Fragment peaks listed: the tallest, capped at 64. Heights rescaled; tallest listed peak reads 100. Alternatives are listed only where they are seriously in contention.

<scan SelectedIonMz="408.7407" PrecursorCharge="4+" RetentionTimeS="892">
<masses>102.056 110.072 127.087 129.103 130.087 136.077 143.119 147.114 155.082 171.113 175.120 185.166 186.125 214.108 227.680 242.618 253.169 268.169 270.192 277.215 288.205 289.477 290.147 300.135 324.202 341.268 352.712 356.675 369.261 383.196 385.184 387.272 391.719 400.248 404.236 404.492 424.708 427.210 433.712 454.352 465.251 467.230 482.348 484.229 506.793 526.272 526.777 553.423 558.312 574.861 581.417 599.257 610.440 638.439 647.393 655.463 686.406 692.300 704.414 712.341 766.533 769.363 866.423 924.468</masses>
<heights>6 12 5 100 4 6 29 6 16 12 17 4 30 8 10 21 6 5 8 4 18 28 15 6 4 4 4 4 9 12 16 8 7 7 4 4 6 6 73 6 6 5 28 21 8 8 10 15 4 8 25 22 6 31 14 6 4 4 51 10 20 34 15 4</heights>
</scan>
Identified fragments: imm H (110.072), b2-NH3(2+) (127.087), internal GL-CO (143.119), internal PG (155.082), internal GL (171.113), y1 (175.120), internal GK (186.125), y3(2+) (214.108), y4(2+) (242.618), b2-NH3 (253.169), internal PGL (268.169), b2 (270.192), y8(3+) (289.477), y2 (290.147), y5(2+) (300.135), a3 (341.268), y6(2+) (356.675), b3 (369.261), internal PGLD (383.196), y7(2+) (385.184), precursor-H2O(4+) (404.236), y8-H2O(2+) (424.708), y3 (427.210), y8(2+) (433.712), a4 (454.352), b4 (482.348), y4 (484.229), y10(2+) (526.272), y10(2+)+i (526.777), a5 (553.423), b11(2+) (574.861), b5 (581.417), y5 (599.257), a6 (610.440), b6 (638.439), y6 (712.341), b7 (766.533), y7 (769.363), y8 (866.423)
Rank 1: IRVLVGKPGLDGHDR (prob. 0.99)
Modified residues: none; Formula: C71H122N24O20; Calculated monoisotopic mass: 1630.9267 Da; Explained intensity: 67%; Bond coverage: 13 of 14; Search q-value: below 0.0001; Species: Acididesulfobacillus acetoxydans

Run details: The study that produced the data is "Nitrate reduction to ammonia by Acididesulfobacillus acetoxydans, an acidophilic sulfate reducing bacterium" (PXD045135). Species sampled: Acididesulfobacillus acetoxydans. Experimental condition: strain: DSM 29876; material: cells; medium: anoxic basal medium with glycerol and yeast extract; time: mid-exponential phase; treatment: sulfate as electron acceptor (20 mM sulfate). The peptides result from digestion with trypsin. The fragmentation method was HCD, and the measurements were made on Orbitrap Exploris 480.